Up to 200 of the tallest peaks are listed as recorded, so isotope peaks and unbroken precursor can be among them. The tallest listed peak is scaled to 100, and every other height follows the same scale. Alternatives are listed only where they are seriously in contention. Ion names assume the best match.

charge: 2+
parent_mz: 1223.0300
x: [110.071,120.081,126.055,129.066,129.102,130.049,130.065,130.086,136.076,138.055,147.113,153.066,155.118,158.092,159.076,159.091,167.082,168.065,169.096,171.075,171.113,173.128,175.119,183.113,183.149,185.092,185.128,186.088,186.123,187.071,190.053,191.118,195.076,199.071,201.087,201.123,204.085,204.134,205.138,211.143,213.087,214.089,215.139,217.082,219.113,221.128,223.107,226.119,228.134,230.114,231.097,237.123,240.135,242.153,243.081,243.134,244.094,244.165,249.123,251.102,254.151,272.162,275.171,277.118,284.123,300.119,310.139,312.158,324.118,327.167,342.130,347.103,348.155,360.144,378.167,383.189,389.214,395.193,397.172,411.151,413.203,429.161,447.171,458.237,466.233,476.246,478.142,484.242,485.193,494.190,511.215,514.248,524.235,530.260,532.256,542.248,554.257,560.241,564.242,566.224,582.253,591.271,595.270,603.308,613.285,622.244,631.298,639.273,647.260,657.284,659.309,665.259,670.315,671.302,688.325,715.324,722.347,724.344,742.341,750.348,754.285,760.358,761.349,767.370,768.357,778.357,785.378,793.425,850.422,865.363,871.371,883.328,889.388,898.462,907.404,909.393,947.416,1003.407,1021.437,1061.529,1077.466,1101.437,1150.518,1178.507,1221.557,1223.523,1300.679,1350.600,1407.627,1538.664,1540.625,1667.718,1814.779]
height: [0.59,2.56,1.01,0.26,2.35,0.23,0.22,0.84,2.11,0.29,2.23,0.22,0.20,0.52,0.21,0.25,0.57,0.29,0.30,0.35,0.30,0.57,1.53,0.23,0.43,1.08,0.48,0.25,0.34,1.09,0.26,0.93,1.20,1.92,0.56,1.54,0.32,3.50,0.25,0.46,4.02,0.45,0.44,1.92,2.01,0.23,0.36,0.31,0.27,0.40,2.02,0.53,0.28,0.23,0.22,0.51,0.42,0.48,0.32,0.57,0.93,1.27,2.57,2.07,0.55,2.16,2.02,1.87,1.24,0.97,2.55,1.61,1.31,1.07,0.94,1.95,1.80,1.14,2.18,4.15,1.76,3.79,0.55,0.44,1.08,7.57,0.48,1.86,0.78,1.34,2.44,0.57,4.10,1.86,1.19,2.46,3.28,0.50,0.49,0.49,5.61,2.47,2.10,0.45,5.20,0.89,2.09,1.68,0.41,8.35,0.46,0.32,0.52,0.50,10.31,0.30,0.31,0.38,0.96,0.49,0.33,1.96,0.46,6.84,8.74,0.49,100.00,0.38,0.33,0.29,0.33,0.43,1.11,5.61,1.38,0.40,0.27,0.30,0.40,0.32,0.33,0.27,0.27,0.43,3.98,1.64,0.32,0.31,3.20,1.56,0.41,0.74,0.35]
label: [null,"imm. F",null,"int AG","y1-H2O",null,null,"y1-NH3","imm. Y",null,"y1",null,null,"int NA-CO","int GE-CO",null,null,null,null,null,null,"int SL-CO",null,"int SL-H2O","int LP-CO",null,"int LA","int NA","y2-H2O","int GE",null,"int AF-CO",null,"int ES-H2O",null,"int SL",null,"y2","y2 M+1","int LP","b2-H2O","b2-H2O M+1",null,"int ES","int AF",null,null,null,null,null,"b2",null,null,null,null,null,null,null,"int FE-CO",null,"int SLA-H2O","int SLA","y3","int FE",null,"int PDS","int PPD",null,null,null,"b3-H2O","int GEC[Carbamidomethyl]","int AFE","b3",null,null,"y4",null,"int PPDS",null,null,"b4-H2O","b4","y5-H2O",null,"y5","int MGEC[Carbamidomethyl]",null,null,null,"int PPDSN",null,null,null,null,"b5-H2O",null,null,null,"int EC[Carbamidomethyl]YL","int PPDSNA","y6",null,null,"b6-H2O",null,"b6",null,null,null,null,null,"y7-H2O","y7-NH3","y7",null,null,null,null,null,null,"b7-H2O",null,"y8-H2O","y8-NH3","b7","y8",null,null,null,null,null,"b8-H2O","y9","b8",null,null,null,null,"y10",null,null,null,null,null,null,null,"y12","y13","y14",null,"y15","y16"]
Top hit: ETESLAFEMGEC[Carbamidomethyl]YLPPDSNAGK
Estimated probability: 99%
Close rivals: none close
Monoisotopic mass: 2444.0512 Da
Precursor mass error: -2.3 ppm
Explained intensity: 76%
Cleavages seen: 18 of 21
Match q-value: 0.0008
Measured neutral mass: 2444.045 Da
Order taken from the database: E1-T2, L5-A6, E11-C12

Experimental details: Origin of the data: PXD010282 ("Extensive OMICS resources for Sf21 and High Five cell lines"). The study covers Spodoptera frugiperda and Trichoplusia ni. Recorded for this sample: strain: Sf21; material: cells; extract: tryptic peptides, high pH reversed-phase prefractionated; method: MaxQuant Andromeda peak list, HCD FTMS. Enzymatic digestion was performed using trypsin. Fragment m/z values are singly charged equivalents where a charge could be assigned, and as recorded otherwise.